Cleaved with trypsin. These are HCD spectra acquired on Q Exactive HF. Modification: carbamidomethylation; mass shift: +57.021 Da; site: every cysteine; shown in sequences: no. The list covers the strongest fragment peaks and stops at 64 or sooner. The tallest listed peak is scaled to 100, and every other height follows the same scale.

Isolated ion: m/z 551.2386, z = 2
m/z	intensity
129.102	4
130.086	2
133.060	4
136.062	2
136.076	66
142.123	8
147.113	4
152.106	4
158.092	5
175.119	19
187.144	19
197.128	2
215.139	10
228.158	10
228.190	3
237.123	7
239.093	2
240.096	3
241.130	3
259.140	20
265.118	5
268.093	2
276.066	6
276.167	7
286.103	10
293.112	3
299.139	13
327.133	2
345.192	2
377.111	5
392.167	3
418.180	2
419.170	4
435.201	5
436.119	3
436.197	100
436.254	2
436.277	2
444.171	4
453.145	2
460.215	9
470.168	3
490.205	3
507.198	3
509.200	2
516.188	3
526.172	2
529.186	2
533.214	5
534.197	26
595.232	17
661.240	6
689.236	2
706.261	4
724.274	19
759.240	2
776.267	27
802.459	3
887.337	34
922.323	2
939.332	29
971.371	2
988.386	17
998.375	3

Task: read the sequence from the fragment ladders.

For precursor m/z 551.2386 and charge 2+: neutral mass 1100.463 Da.

y ladder, starting at 19.018 for water plus a proton, read from the C-terminus:
y1 147.113: +128.095 = K
y3 435.201: +288.088 = maybe C(+57.02) + Q; order not shown
y4 595.232: +160.031 = C(+57.02)
y5 724.274: +129.042 = E
y6 887.337: +163.063 = Y
y7 988.386: +101.049 = T
Delta (MH+ - last y): 113.08 = L/I

Combined: LTYEC[288.088]K. These steps give only the mass of each gap. L is written for L/I.

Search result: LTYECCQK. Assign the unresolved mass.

288.088: C(cam)Q, 288.089 by calculation
Total: 1100.463 Da calculated, 1100.463 Da from the precursor.

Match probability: 0.99
Fragment assignments: y1 = 147.113 | y3 = 435.201 | y4 = 595.232 | y5 = 724.274 | y6 = 887.337 | y6²⁺ = 444.171 | y7 = 988.386 | b2 = 215.139 | y1-H2O = 129.102 | y1-NH3 = 130.086 | y5-H2O = 706.261 | b2-H2O = 197.128 | a2 = 187.144 | internal-YEC = 453.145 | immonium Y = 136.076